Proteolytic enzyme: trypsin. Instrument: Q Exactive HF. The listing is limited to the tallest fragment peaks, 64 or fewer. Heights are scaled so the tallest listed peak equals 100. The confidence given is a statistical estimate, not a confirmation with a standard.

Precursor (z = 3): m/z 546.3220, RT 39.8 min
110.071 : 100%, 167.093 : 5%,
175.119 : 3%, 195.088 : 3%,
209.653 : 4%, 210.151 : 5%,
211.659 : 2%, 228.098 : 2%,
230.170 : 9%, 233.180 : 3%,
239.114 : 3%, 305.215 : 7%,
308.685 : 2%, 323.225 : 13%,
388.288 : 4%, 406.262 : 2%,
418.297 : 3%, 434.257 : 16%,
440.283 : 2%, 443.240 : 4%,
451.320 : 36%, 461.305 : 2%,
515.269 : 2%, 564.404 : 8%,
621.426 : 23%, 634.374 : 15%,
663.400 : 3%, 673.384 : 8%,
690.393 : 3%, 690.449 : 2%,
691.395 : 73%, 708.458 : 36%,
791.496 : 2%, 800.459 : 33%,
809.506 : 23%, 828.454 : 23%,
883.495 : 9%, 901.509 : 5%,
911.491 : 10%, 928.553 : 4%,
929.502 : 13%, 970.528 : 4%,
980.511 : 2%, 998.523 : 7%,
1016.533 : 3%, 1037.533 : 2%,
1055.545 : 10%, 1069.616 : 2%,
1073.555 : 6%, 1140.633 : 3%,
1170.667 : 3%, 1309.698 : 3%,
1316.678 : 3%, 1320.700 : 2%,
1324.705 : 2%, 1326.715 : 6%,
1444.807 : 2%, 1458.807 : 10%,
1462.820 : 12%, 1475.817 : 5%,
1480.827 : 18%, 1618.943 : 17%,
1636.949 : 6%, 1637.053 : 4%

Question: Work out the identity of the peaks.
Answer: 451.320 y1, 564.404 y2, 621.426 y3, 708.458 y4, 809.506 y5, 434.257 b1, 634.374 b3, 691.395 b4, 828.454 b5, 929.502 b6, 1016.533 b7, 1073.555 b8, 690.449 y4-H2O, 791.496 y5-H2O, 928.553 y6-H2O, 673.384 b4-H2O, 911.491 b6-H2O, 998.523 b7-H2O, 1055.545 b8-H2O, 406.262 a1, 663.400 a4, 800.459 a5, 901.509 a6, 1636.949 p, 167.093 int(GH-CO), 195.088 int(GH), 239.114 int(HT), 110.071 immonium H, 305.215 tag ion

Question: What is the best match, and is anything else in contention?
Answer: {"(+304.21)-EISGHTSGIK(+304.21)": "99%"}

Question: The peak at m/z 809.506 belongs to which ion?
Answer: The m/z 809.506 peak is y5, meaning the last 5 residues (TSGIK), charge 1+.